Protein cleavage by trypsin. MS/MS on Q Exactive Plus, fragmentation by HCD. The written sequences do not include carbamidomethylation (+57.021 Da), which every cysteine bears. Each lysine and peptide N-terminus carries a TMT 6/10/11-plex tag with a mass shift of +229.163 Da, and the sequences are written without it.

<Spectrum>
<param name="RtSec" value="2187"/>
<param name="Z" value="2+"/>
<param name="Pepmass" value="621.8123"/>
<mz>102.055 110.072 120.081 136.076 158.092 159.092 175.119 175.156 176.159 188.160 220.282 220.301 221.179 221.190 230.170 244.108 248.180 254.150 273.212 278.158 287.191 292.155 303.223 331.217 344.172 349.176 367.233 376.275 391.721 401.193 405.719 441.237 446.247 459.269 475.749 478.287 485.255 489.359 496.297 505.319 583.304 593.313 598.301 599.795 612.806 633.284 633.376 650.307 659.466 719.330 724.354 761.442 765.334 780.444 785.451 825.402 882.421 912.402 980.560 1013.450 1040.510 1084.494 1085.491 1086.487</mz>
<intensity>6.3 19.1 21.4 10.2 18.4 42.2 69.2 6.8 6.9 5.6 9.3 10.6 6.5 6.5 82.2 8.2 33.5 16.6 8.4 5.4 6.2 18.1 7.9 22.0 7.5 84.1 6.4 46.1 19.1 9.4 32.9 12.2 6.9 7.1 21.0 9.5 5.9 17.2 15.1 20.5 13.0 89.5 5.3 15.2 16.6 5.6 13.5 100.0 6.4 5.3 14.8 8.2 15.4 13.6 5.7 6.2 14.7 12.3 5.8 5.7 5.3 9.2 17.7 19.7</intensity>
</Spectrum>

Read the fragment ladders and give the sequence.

In neutral form, the 2+ precursor at m/z 621.8123 has a mass of 1241.610 Da.

For the y series, read from the C-terminus and start from water plus a proton (19.018):
y1 175.119: +156.101 = R
y(n) 650.307: +475.188 = an unassigned stretch
y(n) 765.334: +115.027 = a gap consistent with D
y(n) 912.402: +147.068 = F
From: last y ion; to: whole peptide (MH+); difference: 330.22 = T with the terminal +229.16

The b series goes from the N-terminus, and its starting value is a proton (1.007):
b1 331.217: +330.210 = T with the terminal +229.16
b2 478.287: +147.070 = F
b3 593.313: +115.026 = a gap consistent with D
b4 724.354: +131.041 = M
b5 825.402: +101.048 = T
b6 882.421: +57.019 = G
What is left from the last b ion to MH+ less water: 342.19 = perhaps R + W (order unknown)

The complement of y 175.119 lies 186.08 from b 882.421: W

What the steps support is TF<gap 115.026>MTGWR; they leave the rest open.

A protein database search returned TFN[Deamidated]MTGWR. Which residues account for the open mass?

115.026 = N[Deamidated] (calculated 115.027)
Peptide mass: 1241.607 Da (calculated).

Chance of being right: 99%
Fragment assignments: y1 = 175.119, y5 = 650.307, y6 = 765.334, y7 = 912.402, b1 = 331.217, b2 = 478.287, b3 = 593.313, b4 = 724.354, b5 = 825.402, b6 = 882.421, y1-17 = 158.092, y2-17 = 344.172, y3-17 = 401.193, y5-17 = 633.284, a1 = 303.223, precursor-18^2+ = 612.806, int. GW = 244.108, imm. F = 120.081, imm. W = 159.092, intact tag = 230.170